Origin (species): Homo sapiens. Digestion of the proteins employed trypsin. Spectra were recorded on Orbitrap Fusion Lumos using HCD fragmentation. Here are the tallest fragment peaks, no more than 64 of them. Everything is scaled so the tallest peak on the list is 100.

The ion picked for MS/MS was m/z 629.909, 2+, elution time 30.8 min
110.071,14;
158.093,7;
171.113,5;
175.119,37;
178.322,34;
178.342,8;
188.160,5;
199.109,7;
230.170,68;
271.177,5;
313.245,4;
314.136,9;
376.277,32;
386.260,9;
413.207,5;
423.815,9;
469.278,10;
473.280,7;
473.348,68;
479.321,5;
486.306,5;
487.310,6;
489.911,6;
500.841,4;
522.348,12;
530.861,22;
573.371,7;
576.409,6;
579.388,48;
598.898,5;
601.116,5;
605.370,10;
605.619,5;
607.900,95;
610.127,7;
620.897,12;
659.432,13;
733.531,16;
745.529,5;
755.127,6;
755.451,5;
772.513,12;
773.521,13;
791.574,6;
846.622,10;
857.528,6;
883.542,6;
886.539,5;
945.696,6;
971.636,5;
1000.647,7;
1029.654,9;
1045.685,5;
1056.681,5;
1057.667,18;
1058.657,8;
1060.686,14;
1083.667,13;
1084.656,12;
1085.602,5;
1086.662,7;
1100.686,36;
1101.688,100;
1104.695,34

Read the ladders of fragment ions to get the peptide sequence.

A neutral mass of 1257.803 Da follows from the precursor at m/z 629.909 with charge 2+.

y-ion series, C-terminus onward, starting at 19.018 (water plus a proton):
y1 376.277: +357.259 = K(+229.16)
y2 733.531: +357.254 = K(+229.16)
y3 846.622: +113.091 = L/I
y4 945.696: +99.074 = V
Intact peptide (MH+) less the final y ion: 313.11 = a stretch of undetermined residues

The b series is read from the N-terminus and starts from a proton (1.007):
b2 199.109: +198.102 = maybe P + T; order not shown
b3 314.136: +115.027 = D
b4 413.207: +99.071 = V
b6 883.542: +470.335 = maybe K(+229.16) + L/I; order not shown
The last b ion falls 357.26 short of MH+ minus water, which corresponds to K(+229.16)

Result: <gap 198.102>DVLK[TMT6plex]K[TMT6plex], incomplete where a mass is shown. Any L could be I.

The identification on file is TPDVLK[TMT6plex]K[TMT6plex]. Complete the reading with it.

Gap 198.102 -> TP (198.100)
Peptide mass: 1257.806 Da (calculated).

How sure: very high, 99%
Fragment ions: 376.277 y1 | 733.531 y2 | 846.622 y3 | 945.696 y4 | 473.348 y4^2 | 530.861 y5^2 | 579.388 y6^2 | 199.109 b2 | 314.136 b3 | 413.207 b4 | 883.542 b6 | 522.348 y5-NH3^2 | 171.113 a2 | 230.170 intact tag